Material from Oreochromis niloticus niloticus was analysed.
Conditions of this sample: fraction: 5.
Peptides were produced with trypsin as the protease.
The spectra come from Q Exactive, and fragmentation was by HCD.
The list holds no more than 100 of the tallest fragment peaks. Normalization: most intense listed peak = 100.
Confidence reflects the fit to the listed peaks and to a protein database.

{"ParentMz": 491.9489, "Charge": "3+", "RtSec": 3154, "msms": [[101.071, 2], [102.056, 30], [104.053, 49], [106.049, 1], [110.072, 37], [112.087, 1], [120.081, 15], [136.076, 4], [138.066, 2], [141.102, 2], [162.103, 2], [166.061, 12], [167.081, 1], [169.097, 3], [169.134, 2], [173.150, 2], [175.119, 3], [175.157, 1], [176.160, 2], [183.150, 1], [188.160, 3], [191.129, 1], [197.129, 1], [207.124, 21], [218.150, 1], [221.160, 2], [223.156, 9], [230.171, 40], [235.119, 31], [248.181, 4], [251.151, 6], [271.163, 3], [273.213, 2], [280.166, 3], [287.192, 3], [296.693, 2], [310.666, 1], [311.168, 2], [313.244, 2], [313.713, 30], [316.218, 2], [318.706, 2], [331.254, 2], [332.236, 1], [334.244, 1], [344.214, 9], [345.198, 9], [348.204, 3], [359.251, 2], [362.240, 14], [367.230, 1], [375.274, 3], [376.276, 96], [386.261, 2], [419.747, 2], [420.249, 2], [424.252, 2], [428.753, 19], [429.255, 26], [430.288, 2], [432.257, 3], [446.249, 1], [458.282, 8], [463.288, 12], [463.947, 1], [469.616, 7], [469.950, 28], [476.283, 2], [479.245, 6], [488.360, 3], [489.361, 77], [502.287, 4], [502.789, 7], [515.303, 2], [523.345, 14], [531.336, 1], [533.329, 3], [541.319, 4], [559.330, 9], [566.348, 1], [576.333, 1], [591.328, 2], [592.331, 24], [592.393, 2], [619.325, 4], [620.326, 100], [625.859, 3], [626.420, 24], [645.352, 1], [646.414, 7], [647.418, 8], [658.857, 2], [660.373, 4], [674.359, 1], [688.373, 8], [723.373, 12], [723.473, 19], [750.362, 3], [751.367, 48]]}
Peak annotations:
ion	m/z
immonium E	102.056
immonium M	104.053
immonium H	110.072
immonium F	120.081
internal PH-CO	207.124
internal HI-CO	223.156
tag ion	230.171
internal PH	235.119
internal HI	251.151
b1	287.192
y3 2+	313.713
a2	316.218
b2	344.214
internal PHI	348.204
y1-NH3	359.251
y4 2+	362.240
y1	376.276
a3	463.288
internal MPHI	479.245
y2	489.361
a4	592.331
b4	620.326
y3	626.420
a5	723.373
y4	723.473
b5	751.367
Possible sequences:
1. [TMT6plex]-GGFEMPHIK[TMT6plex] (confidence 99%)
Mods: a TMT 6/10/11-plex tag on the N-terminus and a TMT 6/10/11-plex tag on K9
Explained intensity: 71%
Taxon: Oreochromis niloticus